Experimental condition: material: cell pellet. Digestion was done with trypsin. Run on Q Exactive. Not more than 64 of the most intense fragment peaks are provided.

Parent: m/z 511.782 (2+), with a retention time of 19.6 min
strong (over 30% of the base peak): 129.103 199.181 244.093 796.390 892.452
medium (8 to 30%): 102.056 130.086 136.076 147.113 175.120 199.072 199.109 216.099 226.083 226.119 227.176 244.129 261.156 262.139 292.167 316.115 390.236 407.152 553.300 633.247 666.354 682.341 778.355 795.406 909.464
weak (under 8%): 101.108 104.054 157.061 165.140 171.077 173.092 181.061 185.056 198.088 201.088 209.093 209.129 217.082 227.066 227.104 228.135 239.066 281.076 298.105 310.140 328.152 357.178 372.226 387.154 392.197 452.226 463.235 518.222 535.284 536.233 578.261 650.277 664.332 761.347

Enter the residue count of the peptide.
Length: 8 residues.

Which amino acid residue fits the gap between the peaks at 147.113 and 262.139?
Gap of 115.026 observed, consistent with residue mass 115.027 for aspartate (D).

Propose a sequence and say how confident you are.
LINEYKDK, almost certain, 99%

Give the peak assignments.
101.108 = immonium K, 102.056 = immonium E, 129.103 = y1-H2O, 130.086 = y1-NH3, 136.076 = immonium Y, 147.113 = y1, 199.181 = a2, 216.099 = internal-NE-CO, 226.083 = internal-NE-H2O, 227.176 = b2, 228.135 = internal-IN, 244.093 = internal-NE, 244.129 = y2-H2O, 262.139 = y2, 292.167 = internal-YK, 357.178 = internal-INE, 372.226 = y3-H2O, 390.236 = y3, 535.284 = y4-H2O, 536.233 = internal-EYKD, 553.300 = y4, 664.332 = y5-H2O, 682.341 = y5, 796.390 = y6, 909.464 = y7
Probably mixed in: KPETINYR, 2+, precursor 510.78. Ions: 175.120 = y1, 452.226 = y3, 666.354 = y5, 795.406 = y6, 892.452 = y7